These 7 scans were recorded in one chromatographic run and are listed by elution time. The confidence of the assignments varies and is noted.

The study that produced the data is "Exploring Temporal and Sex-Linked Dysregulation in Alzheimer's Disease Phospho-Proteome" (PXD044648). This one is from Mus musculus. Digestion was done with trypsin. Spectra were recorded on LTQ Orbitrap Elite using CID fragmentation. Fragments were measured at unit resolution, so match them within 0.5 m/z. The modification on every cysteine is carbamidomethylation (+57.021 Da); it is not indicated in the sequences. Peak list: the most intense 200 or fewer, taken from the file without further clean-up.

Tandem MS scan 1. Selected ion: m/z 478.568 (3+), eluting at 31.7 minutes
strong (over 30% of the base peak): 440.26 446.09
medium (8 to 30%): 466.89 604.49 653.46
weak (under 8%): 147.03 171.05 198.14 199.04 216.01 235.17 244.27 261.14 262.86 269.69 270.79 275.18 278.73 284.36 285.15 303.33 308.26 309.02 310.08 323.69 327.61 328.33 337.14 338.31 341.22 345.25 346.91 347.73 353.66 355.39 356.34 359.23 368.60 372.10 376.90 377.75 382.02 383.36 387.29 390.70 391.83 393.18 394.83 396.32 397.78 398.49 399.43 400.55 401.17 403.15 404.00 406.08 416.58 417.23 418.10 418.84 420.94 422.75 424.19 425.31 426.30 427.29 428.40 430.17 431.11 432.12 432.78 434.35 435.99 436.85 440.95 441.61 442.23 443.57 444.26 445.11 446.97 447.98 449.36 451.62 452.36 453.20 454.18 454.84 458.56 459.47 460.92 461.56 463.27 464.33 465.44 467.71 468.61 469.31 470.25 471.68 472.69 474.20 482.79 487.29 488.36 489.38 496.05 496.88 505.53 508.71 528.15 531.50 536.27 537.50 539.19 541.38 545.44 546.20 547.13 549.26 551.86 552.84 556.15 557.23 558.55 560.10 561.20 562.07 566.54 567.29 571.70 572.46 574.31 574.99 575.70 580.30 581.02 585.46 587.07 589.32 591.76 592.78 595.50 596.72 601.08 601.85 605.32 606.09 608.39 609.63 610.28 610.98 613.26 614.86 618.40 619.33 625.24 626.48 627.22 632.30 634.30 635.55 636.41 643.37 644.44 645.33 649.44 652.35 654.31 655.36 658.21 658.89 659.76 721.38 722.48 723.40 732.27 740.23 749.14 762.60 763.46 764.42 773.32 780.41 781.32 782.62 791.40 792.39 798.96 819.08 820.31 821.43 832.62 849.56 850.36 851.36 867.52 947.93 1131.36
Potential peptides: {"KSEVQAHS[Phospho]PSRK": 0.85, "KSEVQAHSPS[Phospho]RK": 0.10}
Chemical formula: C56H97N20O22P; Backbone bonds with an ion: 2 of 11; Order not shown by the fragments: S2-S8, P9-K12
Peak identities (top candidate):
b8-H3PO4 2+: 425.31
y11 3+: 435.99
precursor-H3PO4 3+: 446.09
y4: 487.29
y4 isotope: 488.36
y11-H3PO4 2+: 604.49
y11 2+: 653.46

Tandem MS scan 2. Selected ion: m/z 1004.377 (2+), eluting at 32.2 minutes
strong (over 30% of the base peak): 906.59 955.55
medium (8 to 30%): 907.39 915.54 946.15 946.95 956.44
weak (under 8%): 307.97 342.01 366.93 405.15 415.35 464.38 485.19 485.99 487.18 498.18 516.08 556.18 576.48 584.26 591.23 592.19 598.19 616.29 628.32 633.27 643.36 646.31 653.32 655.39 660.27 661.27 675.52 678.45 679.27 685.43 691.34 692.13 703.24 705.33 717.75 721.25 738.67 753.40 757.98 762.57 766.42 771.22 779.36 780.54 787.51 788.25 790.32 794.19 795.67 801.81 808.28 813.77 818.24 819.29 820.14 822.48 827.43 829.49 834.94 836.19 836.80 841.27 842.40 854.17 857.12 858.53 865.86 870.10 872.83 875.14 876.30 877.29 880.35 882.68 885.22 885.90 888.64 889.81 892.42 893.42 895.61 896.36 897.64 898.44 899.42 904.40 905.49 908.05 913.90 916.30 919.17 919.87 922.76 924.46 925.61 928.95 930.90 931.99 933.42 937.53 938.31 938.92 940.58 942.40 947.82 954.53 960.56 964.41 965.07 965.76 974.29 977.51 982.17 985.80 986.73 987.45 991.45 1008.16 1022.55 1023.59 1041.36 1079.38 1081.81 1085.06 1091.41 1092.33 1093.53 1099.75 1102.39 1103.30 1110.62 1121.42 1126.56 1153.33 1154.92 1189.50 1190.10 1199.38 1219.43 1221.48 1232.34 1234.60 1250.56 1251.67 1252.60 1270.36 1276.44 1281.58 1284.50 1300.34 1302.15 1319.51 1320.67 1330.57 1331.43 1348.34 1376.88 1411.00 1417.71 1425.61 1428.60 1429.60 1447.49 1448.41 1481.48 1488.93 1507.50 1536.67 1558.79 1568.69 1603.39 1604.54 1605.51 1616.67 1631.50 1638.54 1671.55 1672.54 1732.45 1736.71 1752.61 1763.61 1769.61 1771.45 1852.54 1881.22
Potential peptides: {"THS[Phospho]REQSSQES[Phospho]GEETR": 0.20, "THS[Phospho]REQS[Phospho]SQESGEETR": 0.20, "THS[Phospho]REQSS[Phospho]QESGEETR": 0.10, "THSREQS[Phospho]SQES[Phospho]GEETR": 0.05}
Peak identities (top candidate):
y14-H3PO4 2+: 836.80
b7: 906.59
precursor-H3PO4 2+: 955.55

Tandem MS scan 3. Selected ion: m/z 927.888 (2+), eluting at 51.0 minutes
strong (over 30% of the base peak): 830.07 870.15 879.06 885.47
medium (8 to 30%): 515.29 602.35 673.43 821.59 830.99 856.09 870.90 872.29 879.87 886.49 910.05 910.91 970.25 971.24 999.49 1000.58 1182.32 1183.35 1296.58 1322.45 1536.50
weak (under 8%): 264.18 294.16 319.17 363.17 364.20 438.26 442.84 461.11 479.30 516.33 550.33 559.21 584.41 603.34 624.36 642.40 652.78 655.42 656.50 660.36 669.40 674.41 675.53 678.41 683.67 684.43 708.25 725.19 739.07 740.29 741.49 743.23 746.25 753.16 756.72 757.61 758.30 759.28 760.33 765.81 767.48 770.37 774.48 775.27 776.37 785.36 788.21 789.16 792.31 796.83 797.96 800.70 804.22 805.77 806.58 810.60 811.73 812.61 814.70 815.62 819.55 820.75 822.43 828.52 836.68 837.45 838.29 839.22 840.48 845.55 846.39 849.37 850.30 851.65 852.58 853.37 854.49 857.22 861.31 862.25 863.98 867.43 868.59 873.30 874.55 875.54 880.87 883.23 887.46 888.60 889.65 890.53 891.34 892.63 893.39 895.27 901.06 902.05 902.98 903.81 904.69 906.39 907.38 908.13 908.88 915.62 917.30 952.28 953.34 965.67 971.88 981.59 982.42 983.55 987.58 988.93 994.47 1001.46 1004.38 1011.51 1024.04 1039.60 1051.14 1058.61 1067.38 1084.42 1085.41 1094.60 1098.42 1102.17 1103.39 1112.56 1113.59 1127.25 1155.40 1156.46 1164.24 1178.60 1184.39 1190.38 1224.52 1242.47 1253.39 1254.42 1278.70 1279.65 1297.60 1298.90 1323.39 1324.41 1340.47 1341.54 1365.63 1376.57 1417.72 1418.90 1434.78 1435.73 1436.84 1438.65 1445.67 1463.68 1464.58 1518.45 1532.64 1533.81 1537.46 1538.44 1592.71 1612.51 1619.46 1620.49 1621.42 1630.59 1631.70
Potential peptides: {"S[Phospho]HSS[Phospho]PSLNPDASPVTAK": 0.50, "SHS[Phospho]S[Phospho]PSLNPDASPVTAK": 0.45}
Peak identities (top candidate):
y3: 319.17
b4-H3PO4: 461.11
y5: 515.29
y5 isotope: 516.33
y6: 602.35
y6 isotope: 603.34
y7-H2O: 655.42
y7-H2O isotope: 656.50
y7: 673.43
y7 isotope: 674.41
b7-H3PO4: 758.30
b7-H3PO4 isotope: 759.28
b16-H3PO4 2+: 805.77
b7-H2O: 838.29
b7: 856.09
b7 isotope: 857.22
y9-H2O: 867.43
y9-H2O isotope: 868.59
b8-H3PO4: 872.29
b8-H3PO4 isotope: 873.30
precursor-H3PO4 2+: 879.06
y9: 885.47
y9 isotope: 886.49
b8-H2O: 952.28
b8-H2O isotope: 953.34
b8: 970.25
b8 isotope: 971.24
y10: 999.49
y10 isotope: 1000.58
b10-H3PO4: 1084.42
b10-H3PO4 isotope: 1085.41
b10: 1182.32
b10 isotope: 1183.35
b12-H3PO4: 1242.47
b11: 1253.39
b11 isotope: 1254.42
y13-H2O: 1278.70
y13: 1296.58
y13 isotope: 1297.60
b12-H2O: 1322.45
b12: 1340.47
b12 isotope: 1341.54
y14: 1463.68
y14 isotope: 1464.58
b14-H2O: 1518.45
b14: 1536.50
b14 isotope: 1537.46

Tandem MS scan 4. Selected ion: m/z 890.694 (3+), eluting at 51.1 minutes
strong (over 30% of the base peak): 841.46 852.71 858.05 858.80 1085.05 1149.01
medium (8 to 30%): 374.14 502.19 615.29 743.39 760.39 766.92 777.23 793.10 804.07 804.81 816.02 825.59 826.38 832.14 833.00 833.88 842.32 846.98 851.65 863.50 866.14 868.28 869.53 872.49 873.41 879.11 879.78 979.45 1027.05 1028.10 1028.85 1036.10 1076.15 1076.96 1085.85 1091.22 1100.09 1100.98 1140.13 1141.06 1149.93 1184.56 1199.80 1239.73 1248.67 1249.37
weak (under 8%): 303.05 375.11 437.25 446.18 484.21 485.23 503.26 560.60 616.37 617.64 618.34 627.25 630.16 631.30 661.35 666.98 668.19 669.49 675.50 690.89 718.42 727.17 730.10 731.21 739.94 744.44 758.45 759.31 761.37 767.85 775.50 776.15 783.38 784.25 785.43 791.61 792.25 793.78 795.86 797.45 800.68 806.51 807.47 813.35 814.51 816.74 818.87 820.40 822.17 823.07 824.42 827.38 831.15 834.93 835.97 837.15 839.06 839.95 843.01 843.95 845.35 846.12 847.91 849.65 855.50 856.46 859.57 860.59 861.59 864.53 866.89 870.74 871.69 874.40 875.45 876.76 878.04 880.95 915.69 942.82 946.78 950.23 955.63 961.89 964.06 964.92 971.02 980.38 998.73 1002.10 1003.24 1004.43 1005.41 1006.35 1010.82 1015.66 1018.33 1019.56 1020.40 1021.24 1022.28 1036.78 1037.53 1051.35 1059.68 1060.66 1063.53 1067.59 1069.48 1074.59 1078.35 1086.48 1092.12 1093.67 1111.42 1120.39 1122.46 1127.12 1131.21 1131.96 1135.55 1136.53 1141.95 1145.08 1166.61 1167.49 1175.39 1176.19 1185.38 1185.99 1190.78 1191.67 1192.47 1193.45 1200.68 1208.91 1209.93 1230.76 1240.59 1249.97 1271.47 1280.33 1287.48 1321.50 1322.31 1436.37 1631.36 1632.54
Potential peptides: {"RPS[Phospho]PDDDLTDEDNDDM[Oxidation]QLQAQR": 0.90, "RPSPDDDLT[Phospho]DEDNDDM[Oxidation]QLQAQR": 0.05}
Chemical formula: C101H161N32O49PS; Backbone bonds with an ion: 7 of 21; Order not shown by the fragments: R1-D10, D12-M16, Q21-R22
Peak identities (top candidate):
y3: 374.14
y3 isotope: 375.11
y4: 502.19
y4 isotope: 503.26
y5: 615.29
y5 isotope: 616.37
y6: 743.39
y6 isotope: 744.44
b13-H2O 2+: 766.92
precursor-H3PO4 3+: 858.05
y7-H2O: 872.49
y7-H2O isotope: 873.41
b9-H3PO4 or b17-H3PO4 2+: 979.45
b17 2+: 1028.85
b18-H3PO4 2+: 1036.10
b18 2+: 1085.05
b19-H3PO4 2+: 1100.09
b19-H2O 2+: 1140.13
b19 2+: 1149.01
b20 2+: 1184.56
b10: 1192.47
b10 isotope: 1193.45
b21-H2O 2+: 1239.73
b21 2+ or y21-H2O 2+: 1248.67
b11: 1321.50
b11 isotope: 1322.31

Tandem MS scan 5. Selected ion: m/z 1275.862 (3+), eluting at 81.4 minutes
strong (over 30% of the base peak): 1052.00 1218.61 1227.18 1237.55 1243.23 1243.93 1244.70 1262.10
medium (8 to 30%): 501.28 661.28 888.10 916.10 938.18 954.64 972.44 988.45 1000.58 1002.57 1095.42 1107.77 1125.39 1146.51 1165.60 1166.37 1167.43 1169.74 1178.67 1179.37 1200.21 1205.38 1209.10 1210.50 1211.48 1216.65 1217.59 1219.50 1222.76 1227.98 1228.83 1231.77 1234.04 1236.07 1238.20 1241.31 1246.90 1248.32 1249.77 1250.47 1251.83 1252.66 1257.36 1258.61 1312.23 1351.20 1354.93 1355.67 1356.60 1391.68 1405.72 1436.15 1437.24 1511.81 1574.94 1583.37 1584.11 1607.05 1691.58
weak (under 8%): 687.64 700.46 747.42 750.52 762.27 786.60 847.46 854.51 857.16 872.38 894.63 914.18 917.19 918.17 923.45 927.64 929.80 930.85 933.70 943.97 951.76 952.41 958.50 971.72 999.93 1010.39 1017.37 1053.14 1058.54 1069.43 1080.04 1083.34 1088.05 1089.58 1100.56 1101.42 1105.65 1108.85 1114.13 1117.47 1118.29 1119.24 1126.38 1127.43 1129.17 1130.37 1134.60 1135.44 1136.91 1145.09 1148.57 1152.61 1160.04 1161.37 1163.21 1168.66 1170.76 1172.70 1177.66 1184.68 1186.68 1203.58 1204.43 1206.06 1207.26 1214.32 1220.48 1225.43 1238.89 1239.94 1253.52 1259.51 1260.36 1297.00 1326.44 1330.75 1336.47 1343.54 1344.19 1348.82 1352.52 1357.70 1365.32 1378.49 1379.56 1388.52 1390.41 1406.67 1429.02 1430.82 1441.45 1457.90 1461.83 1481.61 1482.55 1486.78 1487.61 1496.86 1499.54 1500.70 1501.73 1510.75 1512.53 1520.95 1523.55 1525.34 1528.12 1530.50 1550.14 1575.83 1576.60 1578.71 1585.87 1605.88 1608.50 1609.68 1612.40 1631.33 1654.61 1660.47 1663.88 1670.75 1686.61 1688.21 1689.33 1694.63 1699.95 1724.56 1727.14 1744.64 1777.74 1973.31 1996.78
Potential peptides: {"GAEQDNPNQYSWGENYAASSGLMSTS[Phospho]PELCPTQR": 0.85}
Chemical formula: C156H234N45O62PS2; Backbone bonds with an ion: 8 of 33; Order not shown by the fragments: G1-Y10, G13-E14, N15-A18, S19-M23, S24-S26, P27-L29, C30-R34
Peak identities:
y4 or b5: 501.28
y5: 661.28
y16 2+: 916.10
y18-H3PO4 2+: 938.18
y8: 1000.58
y9-H3PO4: 1069.43
b10: 1117.47
y20 2+: 1125.39
y22-H3PO4 2+: 1169.74
b11: 1204.43
y22 2+: 1218.61
b23-H2O 2+: 1227.18
b23 2+: 1236.07
precursor-H3PO4 3+: 1243.23
y10-H2O: 1250.47
y24 2+: 1354.93
y11: 1355.67
y11 isotope: 1356.60
b14: 1576.60
b29 2+: 1583.37

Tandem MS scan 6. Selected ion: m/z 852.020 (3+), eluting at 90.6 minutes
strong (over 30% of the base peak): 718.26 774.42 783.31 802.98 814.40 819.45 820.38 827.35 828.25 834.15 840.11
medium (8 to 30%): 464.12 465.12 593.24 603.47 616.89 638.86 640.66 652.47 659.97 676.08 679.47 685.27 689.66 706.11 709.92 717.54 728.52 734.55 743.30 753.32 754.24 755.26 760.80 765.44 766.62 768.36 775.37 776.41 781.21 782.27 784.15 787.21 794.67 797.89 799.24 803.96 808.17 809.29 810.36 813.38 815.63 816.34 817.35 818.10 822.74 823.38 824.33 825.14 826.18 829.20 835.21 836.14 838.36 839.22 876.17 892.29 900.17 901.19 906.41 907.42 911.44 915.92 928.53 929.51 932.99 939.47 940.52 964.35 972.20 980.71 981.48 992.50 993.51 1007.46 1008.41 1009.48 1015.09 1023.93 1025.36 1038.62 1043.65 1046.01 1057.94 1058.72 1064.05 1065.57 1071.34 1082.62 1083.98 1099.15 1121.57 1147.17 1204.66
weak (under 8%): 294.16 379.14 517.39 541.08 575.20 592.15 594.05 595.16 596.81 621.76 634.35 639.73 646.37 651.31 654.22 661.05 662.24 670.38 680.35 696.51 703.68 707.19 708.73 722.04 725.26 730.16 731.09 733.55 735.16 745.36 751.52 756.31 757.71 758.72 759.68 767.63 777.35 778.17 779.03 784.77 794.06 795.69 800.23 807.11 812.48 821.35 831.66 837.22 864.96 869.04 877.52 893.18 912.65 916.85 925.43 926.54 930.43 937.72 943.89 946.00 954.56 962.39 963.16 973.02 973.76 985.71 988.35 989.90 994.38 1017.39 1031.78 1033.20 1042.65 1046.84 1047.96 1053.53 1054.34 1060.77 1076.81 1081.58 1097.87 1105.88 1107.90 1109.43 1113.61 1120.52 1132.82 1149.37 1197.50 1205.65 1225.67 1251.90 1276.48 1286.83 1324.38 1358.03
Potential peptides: {"AS[Phospho]TTRHSSEDS[Phospho]DITSLIEAMDK": 0.15, "AS[Phospho]T[Phospho]TRHSSEDSDITSLIEAMDK": 0.10, "AS[Phospho]TT[Phospho]RHSSEDSDITSLIEAMDK": 0.10, "AS[Phospho]TTRHSS[Phospho]EDSDITSLIEAMDK": 0.10}
Peak identities (top candidate):
y4: 464.12
y5: 593.24
y5 isotope: 594.05
b13-H3PO4 2+: 725.26
b13 2+: 774.42
b8-H3PO4: 810.36
y8: 906.41
y8 isotope: 907.42
b9-H3PO4: 939.47
b17 2+: 981.48
y9: 1007.46
b18 2+: 1046.01
y10: 1120.52
b20 2+: 1147.17
b21 2+: 1204.66

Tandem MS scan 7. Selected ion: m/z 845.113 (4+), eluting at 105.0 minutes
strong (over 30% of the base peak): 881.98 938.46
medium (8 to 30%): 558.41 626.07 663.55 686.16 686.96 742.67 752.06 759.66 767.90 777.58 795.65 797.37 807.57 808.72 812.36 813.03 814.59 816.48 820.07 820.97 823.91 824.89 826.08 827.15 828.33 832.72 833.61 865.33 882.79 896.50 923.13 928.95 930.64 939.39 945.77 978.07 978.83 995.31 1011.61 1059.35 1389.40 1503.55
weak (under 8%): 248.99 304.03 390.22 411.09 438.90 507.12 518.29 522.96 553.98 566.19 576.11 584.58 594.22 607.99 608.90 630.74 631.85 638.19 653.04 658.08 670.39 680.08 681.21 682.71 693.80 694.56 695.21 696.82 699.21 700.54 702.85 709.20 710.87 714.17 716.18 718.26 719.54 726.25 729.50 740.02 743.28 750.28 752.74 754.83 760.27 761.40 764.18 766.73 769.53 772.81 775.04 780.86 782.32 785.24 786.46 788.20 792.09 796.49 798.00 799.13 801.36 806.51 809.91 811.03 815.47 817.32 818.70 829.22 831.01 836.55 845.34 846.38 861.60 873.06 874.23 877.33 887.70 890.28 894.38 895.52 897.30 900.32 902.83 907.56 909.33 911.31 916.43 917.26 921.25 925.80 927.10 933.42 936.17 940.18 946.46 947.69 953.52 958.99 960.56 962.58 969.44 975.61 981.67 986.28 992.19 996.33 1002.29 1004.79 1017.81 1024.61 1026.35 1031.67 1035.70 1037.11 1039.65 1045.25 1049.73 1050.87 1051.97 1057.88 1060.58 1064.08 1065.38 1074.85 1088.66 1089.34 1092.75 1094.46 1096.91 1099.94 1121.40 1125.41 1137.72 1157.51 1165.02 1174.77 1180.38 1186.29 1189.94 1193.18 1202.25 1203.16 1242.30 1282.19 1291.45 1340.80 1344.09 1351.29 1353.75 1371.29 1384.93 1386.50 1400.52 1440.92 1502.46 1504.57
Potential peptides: {"ESETFSDSS[Phospho]PIEIIDEFPTFVSAKDDS[Phospho]PK": 0.45, "ESETFS[Phospho]DSSPIEIIDEFPTFVSAKDDS[Phospho]PK": 0.15, "ESETFSDSS[Phospho]PIEIIDEFPTFVS[Phospho]AKDDSPK": 0.10, "ESETFSDS[Phospho]SPIEIIDEFPTFVSAKDDS[Phospho]PK": 0.10}
Peak identities (top candidate):
y3: 411.09
b5: 594.22
y16 3+: 626.07
b6: 681.21
b14-H3PO4 2+ or y13 2+: 759.66
b14 2+: 808.72
precursor-H3PO4 4+: 820.97
y21 3+ or y15-H3PO4 2+: 832.72
b8-H2O: 865.33
y15 2+: 881.98
y24 3+: 928.95
b16 2+: 930.64
y16 2+: 938.46
y25 3+: 978.07
y26 3+: 1011.61
y9: 1026.35
y18 2+: 1059.35
b12: 1389.40